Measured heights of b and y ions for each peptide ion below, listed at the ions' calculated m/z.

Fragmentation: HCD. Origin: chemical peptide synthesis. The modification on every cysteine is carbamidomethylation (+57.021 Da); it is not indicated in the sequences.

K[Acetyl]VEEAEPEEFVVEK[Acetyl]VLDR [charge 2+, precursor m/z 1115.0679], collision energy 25
(175.119,50) (y1)
(270.181,260) (b2)
(399.224,150) (b3)
(403.230,80) (y3)
(502.298,60) (y4)
(528.266,180) (b4)
(599.304,260) (b5)
(728.346,569) (b6)
(801.446,180) (y6)
(900.515,60) (y7)
(1083.484,60) (b9)
(1146.652,70) (y9)
(1501.790,999) (y12)
(1630.832,230) (y13)

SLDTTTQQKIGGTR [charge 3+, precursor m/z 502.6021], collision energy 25
(201.123,120) (b2)
(316.150,40) (b3)
(390.210,40) (y4)
(494.780,50) (y9^2)
(503.294,40) (y5)
(545.304,90) (y10^2)
(595.828,200) (y11^2)
(653.341,999) (y12^2)
(709.884,10) (y13^2)
(759.447,20) (y7)

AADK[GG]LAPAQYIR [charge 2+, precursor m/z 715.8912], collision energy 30
(143.081,10) (b2)
(175.119,80) (y1)
(258.108,20) (b3)
(288.203,20) (y2)
(451.266,50) (y3)
(500.246,100) (b4)
(579.325,30) (y4)
(587.341,70) (y9^2)
(613.330,160) (b5)
(644.854,30) (y10^2)
(650.362,20) (y5)
(684.367,160) (b6)
(747.415,999) (y6)
(818.452,789) (y7)
(852.457,10) (b8)
(931.536,470) (y8)
(1173.674,10) (y9)
(1288.701,20) (y10)

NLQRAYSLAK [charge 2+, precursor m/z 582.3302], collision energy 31
(147.113,819) (y1)
(218.150,789) (y2)
(228.134,120) (b2)
(331.234,110) (y3)
(417.217,170) (b7^2)
(418.266,210) (y4)
(468.767,60) (y8^2)
(473.759,50) (b8^2)
(509.277,30) (b9^2)
(512.294,70) (b4)
(525.309,40) (y9^2)
(581.329,60) (y5)
(583.331,110) (b5)
(652.366,70) (y6)
(746.394,190) (b6)
(808.468,50) (y7)
(833.426,639) (b7)
(936.526,160) (y8)
(946.510,849) (b8)
(1017.548,999) (b9)

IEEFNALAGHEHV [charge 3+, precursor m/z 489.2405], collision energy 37
(118.086,220) (y1)
(243.134,529) (b2)
(255.145,999) (y2)
(261.127,50) (y4^2)
(289.638,70) (y5^2)
(325.156,80) (y6^2)
(372.177,140) (b3)
(381.698,60) (y7^2)
(384.188,310) (y3)
(417.217,40) (y8^2)
(474.238,20) (y9^2)
(519.245,40) (b4)
(521.247,210) (y4)
(547.773,30) (y10^2)
(578.268,569) (y5)
(633.288,50) (b5)
(649.305,939) (y6)
(704.325,60) (b6)
(762.389,410) (y7)
(833.426,240) (y8)
(947.469,170) (y9)
(1094.538,50) (y10)

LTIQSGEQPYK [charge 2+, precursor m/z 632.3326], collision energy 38
(147.113,160) (y1)
(215.139,310) (b2)
(310.176,220) (y2)
(407.229,999) (y3)
(535.287,70) (y4)
(664.330,30) (y5)
(721.352,150) (y6)
(808.384,410) (y7)
(936.442,140) (y8)
(1049.526,80) (y9)
(1150.574,30) (y10)

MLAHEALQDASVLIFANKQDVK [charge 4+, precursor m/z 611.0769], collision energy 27
(147.113,100) (y1)
(245.132,100) (b2)
(246.181,340) (y2)
(291.639,20) (b5^2)
(327.157,100) (b6^2)
(361.208,40) (y3)
(383.699,70) (b7^2)
(401.725,30) (y7^2)
(425.587,20) (y11^3)
(447.729,160) (b8^2)
(453.228,40) (b4)
(475.259,100) (y8^2)
(489.267,40) (y4)
(505.242,310) (b9^2)
(531.801,180) (y9^2)
(540.761,30) (b10^2)
(559.305,60) (y15^3)
(582.270,100) (b5)
(584.277,40) (b11^2)
(588.343,380) (y10^2)
(617.362,20) (y5)
(637.877,310) (y11^2)
(653.308,579) (b6)
(681.393,749) (y12^2)
(709.380,120) (y19^3)
(716.912,430) (y13^2)
(731.405,90) (y6)
(733.059,210) (y20^3)
(766.392,589) (b7)
(770.753,160) (y21^3)
(774.425,999) (y14^2)
(802.442,180) (y7)
(838.454,320) (y15^2)
(894.450,70) (b8)
(894.996,50) (y16^2)
(930.515,70) (y17^2)
(949.510,320) (y8)
(977.017,20) (b18^2)
(995.036,50) (y18^2)
(1009.477,120) (b9)
(1062.594,160) (y9)
(1080.514,20) (b10)
(1167.546,20) (b11)
(1175.678,120) (y10)

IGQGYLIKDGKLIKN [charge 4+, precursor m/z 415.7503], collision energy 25
(133.061,130) (y1)
(171.113,110) (b2)
(244.166,40) (y4^2)
(261.156,120) (y2)
(299.171,30) (b3)
(308.213,20) (y5^2)
(336.724,430) (y6^2)
(343.554,10) (y9^3)
(356.193,20) (b4)
(374.240,70) (y3)
(381.248,20) (y10^3)
(394.237,30) (y7^2)
(435.603,10) (y11^3)
(454.610,120) (y12^3)
(458.285,140) (y8^2)
(487.324,120) (y4)
(494.777,50) (b9^2)
(497.296,150) (y13^3)
(514.827,200) (y9^2)
(516.303,999) (y14^3)
(519.256,40) (b5)
(571.369,210) (y10^2)
(587.335,30) (b11^2)
(632.340,20) (b6)
(643.877,20) (b12^2)
(652.900,100) (y11^2)
(681.411,849) (y12^2)
(787.467,60) (y7)
(915.562,40) (y8)
(1028.646,10) (y9)

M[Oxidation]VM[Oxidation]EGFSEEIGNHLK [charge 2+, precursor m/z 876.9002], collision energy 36
(147.113,150) (y1)
(247.111,902) (b2)
(260.197,311) (y2)
(394.146,634) (b3)
(397.256,677) (y3)
(511.299,226) (y4)
(523.189,86) (b4)
(568.320,999) (y5)
(681.404,559) (y6)
(810.447,440) (y7)
(939.489,247) (y8)
(1026.521,817) (y9)
(1173.590,269) (y10)
(1230.611,655) (y11)
(1359.654,451) (y12)
(1506.689,64) (y13)

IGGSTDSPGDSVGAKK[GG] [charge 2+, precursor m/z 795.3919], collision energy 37
(171.113,180) (b2)
(228.134,170) (b3)
(261.156,390) (y1)
(315.166,90) (b4)
(389.251,669) (y2)
(460.288,260) (y3)
(486.759,100) (y9^2)
(517.309,709) (y4)
(530.275,40) (y10^2)
(531.241,40) (b6)
(616.378,170) (y5)
(703.410,310) (y6)
(818.437,140) (y7)
(875.458,230) (y8)
(972.511,999) (y9)
(1059.543,280) (y10)
(1174.570,120) (y11)
(1275.618,50) (y12)
(1476.693,50) (y15)